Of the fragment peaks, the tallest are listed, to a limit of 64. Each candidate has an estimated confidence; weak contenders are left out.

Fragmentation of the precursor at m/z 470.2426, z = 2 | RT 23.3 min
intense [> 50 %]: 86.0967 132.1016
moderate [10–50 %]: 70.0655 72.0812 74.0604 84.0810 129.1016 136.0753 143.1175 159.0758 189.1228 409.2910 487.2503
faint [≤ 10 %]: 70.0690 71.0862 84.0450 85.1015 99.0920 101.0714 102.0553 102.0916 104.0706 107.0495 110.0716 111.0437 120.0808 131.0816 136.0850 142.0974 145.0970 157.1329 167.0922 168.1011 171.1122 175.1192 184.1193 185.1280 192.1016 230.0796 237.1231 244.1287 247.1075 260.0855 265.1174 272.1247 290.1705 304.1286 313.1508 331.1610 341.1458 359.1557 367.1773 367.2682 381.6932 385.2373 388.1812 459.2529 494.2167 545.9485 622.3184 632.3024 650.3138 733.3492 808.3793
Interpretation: KSDGVYTGL
Conf.: confident
Mass error: -0.3 ppm; Explained intensity: 70%; Bonds covered: 6 of 8; Protein match: High affinity immunoglobulin epsilon receptor subunit gamma (FCER1G, P30273); Position in protein: 60-68; Stretches of unproven order: K1-D3
Fragment assignments:
| m/z | ion |
|---|---|
| 72.08 | V immonium |
| 74.06 | T immonium |
| 84.08 | K-17 immonium |
| 86.10 | L/I immonium |
| 131.08 | internal-TG-28 |
| 132.10 | y1 |
| 136.08 | Y immonium |
| 159.08 | internal-TG |
| 171.11 | y2-18 |
| 189.12 | y2 |
| 237.12 | internal-YT-28 |
| 244.13 | b5(2+) |
| 247.11 | internal-YT-18 |
| 260.09 | internal-SDG |
| 265.12 | internal-YT |
| 272.12 | internal-DGV |
| 290.17 | y3 |
| 313.15 | b3-18 |
| 331.16 | b3 |
| 359.16 | internal-SDGV |
| 367.18 | b7-18(2+) |
| 388.18 | b4 |
| 459.25 | a5 |
| 487.25 | b5 |
| 622.32 | a6 |
| 632.30 | b6-18 |
| 650.31 | b6 |
| 733.35 | b7-18 |
| 808.38 | b8 |

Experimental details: The sample was sourced from Homo sapiens. There was no protease digestion in this experiment. Acquisition instrument: Q Exactive HF.